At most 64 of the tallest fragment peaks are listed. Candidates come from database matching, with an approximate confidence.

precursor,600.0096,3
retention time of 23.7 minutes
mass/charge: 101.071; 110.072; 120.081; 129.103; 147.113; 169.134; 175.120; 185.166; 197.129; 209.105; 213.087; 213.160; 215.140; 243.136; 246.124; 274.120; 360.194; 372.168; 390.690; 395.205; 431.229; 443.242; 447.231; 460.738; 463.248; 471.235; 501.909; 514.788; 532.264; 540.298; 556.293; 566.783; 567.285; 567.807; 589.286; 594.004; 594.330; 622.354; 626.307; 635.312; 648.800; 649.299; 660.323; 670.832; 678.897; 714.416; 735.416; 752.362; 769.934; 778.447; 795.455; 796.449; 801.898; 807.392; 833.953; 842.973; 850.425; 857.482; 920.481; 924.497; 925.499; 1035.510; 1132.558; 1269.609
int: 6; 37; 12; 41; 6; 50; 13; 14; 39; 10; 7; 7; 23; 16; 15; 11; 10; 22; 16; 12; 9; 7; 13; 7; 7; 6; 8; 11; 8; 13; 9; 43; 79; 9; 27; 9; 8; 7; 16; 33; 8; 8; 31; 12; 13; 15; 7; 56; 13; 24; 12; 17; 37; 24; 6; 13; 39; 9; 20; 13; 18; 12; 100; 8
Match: LEQAIQLEKEIAERK
ID confidence: 99%
Mods: none | Precursor error: +4.1 ppm | Share of listed intensity explained: 20% | From protein: Nuclease SbcCD subunit C (DEACI_0396, A0A8S0VVR2) | Position in protein: 354-368 | Measured neutral mass: 1797.007 Da | Stretches of unproven order: Q6-L7, K9-R14
Identified fragments: {"immonium Q": 101.07, "y1-H2O": 129.10, "y1": 147.11, "a2": 215.14, "b2": 243.14, "precursor-H2O 3+": 594.00, "precursor-NH3 3+": 594.33, "y10 2+": 622.35, "y11 2+": 678.90, "y12 2+": 714.42, "y13-NH3 2+": 769.93, "y13 2+": 778.45, "b7": 796.45, "y14-H2O 2+": 833.95, "y14 2+": 842.97, "b8": 925.50}
Another precursor seems to contribute: VPVYAHPDLFAGHYGR (3+, m/z 600.31): y1 175.12, b2 197.13, y3 395.21, y4 532.26, y5 589.29, y6 660.32, y7 807.39, y8 920.48, y10 1132.56, y11 1269.61

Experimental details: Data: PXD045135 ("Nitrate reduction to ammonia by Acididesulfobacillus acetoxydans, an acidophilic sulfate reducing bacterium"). The sample material stems from Acididesulfobacillus acetoxydans. The peptides come from proteins digested with trypsin. These are HCD spectra acquired on Orbitrap Exploris 480.